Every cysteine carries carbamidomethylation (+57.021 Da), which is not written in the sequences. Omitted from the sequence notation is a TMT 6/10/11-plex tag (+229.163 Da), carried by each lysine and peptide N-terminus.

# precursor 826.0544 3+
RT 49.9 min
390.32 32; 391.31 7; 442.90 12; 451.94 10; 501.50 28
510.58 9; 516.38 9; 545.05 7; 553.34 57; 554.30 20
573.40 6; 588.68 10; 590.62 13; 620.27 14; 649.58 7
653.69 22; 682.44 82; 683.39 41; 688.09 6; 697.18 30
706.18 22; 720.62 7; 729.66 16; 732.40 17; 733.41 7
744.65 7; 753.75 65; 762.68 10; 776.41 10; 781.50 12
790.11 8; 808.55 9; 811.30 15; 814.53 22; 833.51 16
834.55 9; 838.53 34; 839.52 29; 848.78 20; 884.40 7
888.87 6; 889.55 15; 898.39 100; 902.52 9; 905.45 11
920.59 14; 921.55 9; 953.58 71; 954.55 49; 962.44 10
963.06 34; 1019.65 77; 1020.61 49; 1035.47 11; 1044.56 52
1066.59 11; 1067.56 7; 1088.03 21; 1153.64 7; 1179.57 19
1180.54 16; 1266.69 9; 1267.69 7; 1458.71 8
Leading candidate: ASQSETSVCSGSLDGVEYSQR
Assignment confidence: 99%
Modifications: only the fixed ones; Monoisotopic mass: 2475.1387 Da; Precursor mass error: +1.1 ppm; Matched intensity: 72%; Bonds covered: 15 of 20; Source protein: TATA box-binding protein-associated factor RNA polymerase I subunit B (TAF1B, Q53T94); Residues the ladder does not order: A1-Q3, S4-E5, S19-R21
Fragment ions:
390.32 y3
553.34 y4
682.44 y5
781.50 y6
838.53 y7
953.58 y8
1066.59 y9
1153.64 y10
649.58 y12^2+
729.66 y13^2+
516.38 b3
732.40 b5
833.51 b6
920.59 b7
1019.65 b8
510.58 b8^2+
1179.57 b9
590.62 b9^2+
1266.69 b10
706.18 b12^2+
762.68 b13^2+
848.78 b15^2+
898.39 b16^2+
962.44 b17^2+
720.62 y13-H2O^2+
902.52 b7-H2O
697.18 b12-H2O^2+
753.75 b13-H2O^2+
554.30 y4 isotope
683.39 y5 isotope
733.41 b5 isotope
834.55 b6 isotope
921.55 b7 isotope
954.55 y8 isotope
1020.61 b8 isotope
1067.56 y9 isotope
1180.54 b9 isotope
1267.69 b10 isotope

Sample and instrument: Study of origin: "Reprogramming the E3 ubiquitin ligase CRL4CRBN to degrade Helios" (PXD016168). The origin of the sample is Homo sapiens. Experimental condition: run type: fraction series; strain: Jurkat; material: cells; health: T-cell acute lymphoblastic leukemia cell line; time: 4 hours; tmt channels: vehicle (DMSO) x3, ALV1 1 µM, ALV2 1 µM; fraction: 16. Proteolytic enzyme: trypsin. Instrument = Orbitrap Fusion Lumos; fragmentation = CID. The fragment scans are low resolution (about ±0.5 m/z).